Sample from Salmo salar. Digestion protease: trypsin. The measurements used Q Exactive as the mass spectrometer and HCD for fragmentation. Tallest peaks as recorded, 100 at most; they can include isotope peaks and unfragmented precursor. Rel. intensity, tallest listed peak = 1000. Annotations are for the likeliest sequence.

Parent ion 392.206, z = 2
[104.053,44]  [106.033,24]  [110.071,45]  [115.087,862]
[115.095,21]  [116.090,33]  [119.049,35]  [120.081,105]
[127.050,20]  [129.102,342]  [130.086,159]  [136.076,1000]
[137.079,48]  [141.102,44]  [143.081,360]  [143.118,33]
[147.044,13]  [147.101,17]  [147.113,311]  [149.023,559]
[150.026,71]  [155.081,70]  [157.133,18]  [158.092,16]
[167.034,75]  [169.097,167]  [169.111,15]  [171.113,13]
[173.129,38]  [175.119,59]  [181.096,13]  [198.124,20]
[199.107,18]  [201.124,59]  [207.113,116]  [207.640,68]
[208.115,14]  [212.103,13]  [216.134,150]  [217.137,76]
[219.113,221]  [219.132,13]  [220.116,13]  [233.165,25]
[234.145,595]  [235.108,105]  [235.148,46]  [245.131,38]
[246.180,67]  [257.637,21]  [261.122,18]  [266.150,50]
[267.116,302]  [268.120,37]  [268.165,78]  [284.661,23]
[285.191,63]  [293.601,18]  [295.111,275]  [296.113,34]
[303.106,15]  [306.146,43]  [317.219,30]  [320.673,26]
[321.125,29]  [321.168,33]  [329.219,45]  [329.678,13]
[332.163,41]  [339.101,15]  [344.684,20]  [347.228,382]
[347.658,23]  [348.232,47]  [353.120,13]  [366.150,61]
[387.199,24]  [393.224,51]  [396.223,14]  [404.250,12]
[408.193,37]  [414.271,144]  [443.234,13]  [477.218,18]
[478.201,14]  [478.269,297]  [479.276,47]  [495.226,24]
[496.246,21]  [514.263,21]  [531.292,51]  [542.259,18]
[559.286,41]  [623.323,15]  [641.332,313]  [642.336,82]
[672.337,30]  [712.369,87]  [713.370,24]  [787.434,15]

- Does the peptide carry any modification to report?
  No modifications to list.

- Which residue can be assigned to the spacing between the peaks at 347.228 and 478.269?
  The peaks are 131.041 apart, matching methionine (M) with residue mass 131.040.

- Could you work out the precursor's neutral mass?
  M = (m/z − 1.00728) × 2 = 782.397 Da.

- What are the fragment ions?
  - 104.053: imm M
- 115.087: a2+
- 116.090: a2+ M+1
- 129.102: y1-H2O+
- 130.086: y1-NH3+
- 136.076: imm Y
- 137.079: imm Y M+1
- 143.081: b2+
- 147.113: y1+
- 173.129: internal LS-CO
- 201.124: internal LS
- 207.113: internal AY-CO
- 208.115: internal AY-CO M+1
- 216.134: y2-H2O+
- 217.137: internal ML-CO
- 234.145: y2+
- 235.108: internal AY
- 235.148: y2+ M+1
- 245.131: internal ML
- 267.116: internal YM-CO
- 268.120: internal YM-CO M+1
- 295.111: internal YM
- 296.113: internal YM M+1
- 306.146: b3+
- 321.168: y5++
- 329.219: y3-H2O+
- 332.163: internal MLS
- 347.228: y3+
- 348.232: y3+ M+1
- 366.150: internal AYM
- 408.193: internal YML
- 478.269: y4+
- 479.276: y4+ M+1
- 495.226: internal YMLS
- 623.323: y5-H2O+
- 641.332: y5+
- 642.336: y5+ M+1
- 712.369: y6+
- 713.370: y6+ M+1

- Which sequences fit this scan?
  1. AAYMLSK [0.99]

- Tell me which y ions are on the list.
  y1, y2, y3, y4, y5 and y6.

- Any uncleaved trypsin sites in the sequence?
  Zero missed sites.

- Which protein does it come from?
  Complement C3 (LOC106569365, A0A1S3LZ12), residues 591 to 597.

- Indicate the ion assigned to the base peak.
  You are looking at imm Y at m/z 136.076, which corresponds to the immonium ion of tyrosine.